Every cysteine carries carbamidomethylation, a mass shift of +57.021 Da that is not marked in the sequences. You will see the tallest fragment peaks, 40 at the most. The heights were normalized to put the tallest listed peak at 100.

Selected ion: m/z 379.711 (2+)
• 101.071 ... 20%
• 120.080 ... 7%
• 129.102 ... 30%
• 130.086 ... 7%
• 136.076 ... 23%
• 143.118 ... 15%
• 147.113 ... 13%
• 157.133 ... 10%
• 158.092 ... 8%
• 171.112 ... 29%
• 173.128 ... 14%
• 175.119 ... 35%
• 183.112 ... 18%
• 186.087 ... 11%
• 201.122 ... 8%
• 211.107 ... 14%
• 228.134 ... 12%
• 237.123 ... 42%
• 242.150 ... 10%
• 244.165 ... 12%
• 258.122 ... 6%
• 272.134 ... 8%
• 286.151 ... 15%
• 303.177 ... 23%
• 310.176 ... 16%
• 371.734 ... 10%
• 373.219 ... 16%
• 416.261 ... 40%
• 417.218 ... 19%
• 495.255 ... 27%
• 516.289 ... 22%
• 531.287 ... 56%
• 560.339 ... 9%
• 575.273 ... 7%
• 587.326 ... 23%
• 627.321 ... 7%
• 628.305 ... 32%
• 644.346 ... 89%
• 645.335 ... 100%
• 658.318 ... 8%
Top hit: IGGDIQR [0.99]
Calculated mass: 757.4083 Da
Intensity explained: 46%
Backbone bonds with an ion: 6 of 6
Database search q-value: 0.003
Source protein: Cell division protein SepF (sepF, A0AAP7NB79)
Organism: Bacillus amyloliquefaciens
Neutral mass: 757.407 Da
Order taken from the database: none
Interpreted peaks: 101.071: imm Q | 143.118: a2 | 158.092: y1-NH3 | 171.112: b2 | 175.119: y1 | 228.134: b3 | 242.150: IQ internal | 286.151: y2-NH3 | 303.177: y2 | 416.261: y3 | 531.287: y4 | 627.321: y6-H2O | 628.305: y6-NH3 | 645.335: y6

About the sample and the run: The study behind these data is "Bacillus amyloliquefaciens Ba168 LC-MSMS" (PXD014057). Sample origin: Bacillus amyloliquefaciens. Proteolysis was carried out with trypsin. The spectra were recorded on Q Exactive.